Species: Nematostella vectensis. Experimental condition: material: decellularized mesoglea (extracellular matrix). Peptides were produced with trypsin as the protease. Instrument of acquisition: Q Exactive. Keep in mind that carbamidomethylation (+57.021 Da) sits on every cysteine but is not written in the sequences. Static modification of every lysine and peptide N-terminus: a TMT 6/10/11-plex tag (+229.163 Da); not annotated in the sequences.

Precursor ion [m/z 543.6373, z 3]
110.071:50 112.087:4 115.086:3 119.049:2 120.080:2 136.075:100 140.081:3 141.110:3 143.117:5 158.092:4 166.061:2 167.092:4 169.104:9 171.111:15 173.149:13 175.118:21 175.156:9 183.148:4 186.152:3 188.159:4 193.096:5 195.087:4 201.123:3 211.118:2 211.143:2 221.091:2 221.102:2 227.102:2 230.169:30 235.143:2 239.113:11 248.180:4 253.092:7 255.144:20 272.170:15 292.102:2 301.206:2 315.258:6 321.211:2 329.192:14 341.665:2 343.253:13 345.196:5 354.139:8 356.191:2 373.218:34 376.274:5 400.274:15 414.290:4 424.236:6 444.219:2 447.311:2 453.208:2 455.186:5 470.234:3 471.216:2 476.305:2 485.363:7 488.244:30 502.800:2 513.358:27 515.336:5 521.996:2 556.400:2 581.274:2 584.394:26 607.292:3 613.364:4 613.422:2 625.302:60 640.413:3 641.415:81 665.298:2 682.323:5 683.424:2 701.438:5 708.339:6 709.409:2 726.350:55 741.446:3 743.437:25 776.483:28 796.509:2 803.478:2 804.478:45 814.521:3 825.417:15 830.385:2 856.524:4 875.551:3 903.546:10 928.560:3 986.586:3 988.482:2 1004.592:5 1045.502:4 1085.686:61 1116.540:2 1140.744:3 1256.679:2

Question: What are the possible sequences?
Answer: IGLAGYVTHDTPR (99%)

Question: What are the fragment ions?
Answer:
110.07	imm. H
112.09	imm. R-NH3
136.08	imm. Y
143.12	internal-GL-CO
158.09	y1-NH3
171.11	internal-GL
175.12	y1
193.10	internal-GY-CO
201.12	internal-VT
211.12	internal-TH-CO
221.09	internal-GY
221.10	internal-TH-H2O
230.17	tag ion
239.11	internal-TH
253.09	internal-HD
255.14	y2-NH3
272.17	y2
315.26	a1
343.25	b1
354.14	internal-THD
356.19	y3-NH3
373.22	y3
400.27	b2
453.21	internal-VTHD
455.19	internal-THDT
470.23	y4-H2O
471.22	y4-NH3
485.36	a3
488.24	y4
513.36	b3
556.40	a4
584.39	b4
607.29	y5-H2O
613.42	a5
625.30	y5
641.42	b5
708.34	y6-H2O
726.35	y6
776.48	a6
804.48	b6
825.42	y7
875.55	a7
903.55	b7
986.59	b8-H2O
988.48	y8
1004.59	b8
1045.50	y9
1116.54	y10
1256.68	b10

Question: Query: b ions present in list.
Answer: b1, b2, b3, b4, b5, b6, b7, b8 and b10.